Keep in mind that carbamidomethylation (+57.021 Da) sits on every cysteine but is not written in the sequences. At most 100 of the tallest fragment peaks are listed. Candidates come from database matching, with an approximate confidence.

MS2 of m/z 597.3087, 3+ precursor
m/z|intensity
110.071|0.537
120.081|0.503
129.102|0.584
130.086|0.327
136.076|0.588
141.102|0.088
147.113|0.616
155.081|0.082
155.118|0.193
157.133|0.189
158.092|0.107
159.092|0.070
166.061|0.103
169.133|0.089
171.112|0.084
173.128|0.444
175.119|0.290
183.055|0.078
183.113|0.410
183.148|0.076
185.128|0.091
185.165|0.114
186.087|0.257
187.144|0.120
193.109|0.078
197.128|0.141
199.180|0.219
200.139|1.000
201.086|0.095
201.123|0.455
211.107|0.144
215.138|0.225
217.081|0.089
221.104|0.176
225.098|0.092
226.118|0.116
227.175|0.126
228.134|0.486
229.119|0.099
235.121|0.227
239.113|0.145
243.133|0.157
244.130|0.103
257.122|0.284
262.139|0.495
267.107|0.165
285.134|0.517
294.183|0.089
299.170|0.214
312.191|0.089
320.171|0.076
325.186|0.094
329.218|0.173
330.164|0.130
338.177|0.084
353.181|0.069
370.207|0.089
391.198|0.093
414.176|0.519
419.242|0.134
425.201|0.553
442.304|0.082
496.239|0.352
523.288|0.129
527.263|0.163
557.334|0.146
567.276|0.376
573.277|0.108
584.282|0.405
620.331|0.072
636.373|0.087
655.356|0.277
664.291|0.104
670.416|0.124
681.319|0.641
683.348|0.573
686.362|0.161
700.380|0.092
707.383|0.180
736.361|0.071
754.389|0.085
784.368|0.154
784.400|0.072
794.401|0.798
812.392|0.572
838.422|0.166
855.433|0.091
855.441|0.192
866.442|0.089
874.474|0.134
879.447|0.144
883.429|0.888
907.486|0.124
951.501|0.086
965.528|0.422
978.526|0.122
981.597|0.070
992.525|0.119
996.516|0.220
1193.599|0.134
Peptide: FHELGVEAILNAAYDK
Match confidence: near certain
PTMs: none; Elemental formula: C82H124N20O25; Calculated monoisotopic mass: 1788.9046 Da; Error: -0.2 ppm; Explained intensity: 69%; Observed mass: 1788.904 Da; Order not fixed by the main ion series: F1-H2
Assigned peaks: 110.07 is Imm-H, 120.08 is Imm-F, 129.10 is y1-18, 130.09 is y1-17, 136.08 is Imm-Y, 147.11 is y1, 157.13 is int(AI-28), 158.09 is int(NA-28), 171.11 is int(LG), 185.13 is int(AI), 186.09 is int(NA), 199.18 is int(IL-28), 200.14 is int(LN-28), 201.09 is int(EA), 201.12 is int(VE-28), 211.11 is int(VE-18), 215.14 is int(EL-28), 227.18 is int(IL), 228.13 is int(LN), 229.12 is int(VE), 239.11 is int(HE-28), 243.13 is int(EL), 244.13 is y2-18, 257.12 is int(NAA), 262.14 is y2, 267.11 is int(HE), 285.13 is b2, 299.17 is int(LNA), 370.21 is int(LNAA), 414.18 is b3, 425.20 is y3, 496.24 is y4, 527.26 is b4, 567.28 is y5, 584.28 is b5, 655.36 is a6, 664.29 is y6-17, 681.32 is y6, 683.35 is b6, 784.40 is a7, 794.40 is y7, 812.39 is b7, 855.43 is a8, 883.43 is b8, 907.49 is y8, 978.53 is y9, 996.52 is b9

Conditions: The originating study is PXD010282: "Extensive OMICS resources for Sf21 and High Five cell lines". The study covers Spodoptera frugiperda and Trichoplusia ni. Experimental condition: strain: Sf21; material: cells; extract: tryptic peptides, high pH reversed-phase prefractionated; method: MaxQuant Andromeda peak list, HCD FTMS. Protein digestion was performed with trypsin. Note that fragments of known charge are reported as if singly charged.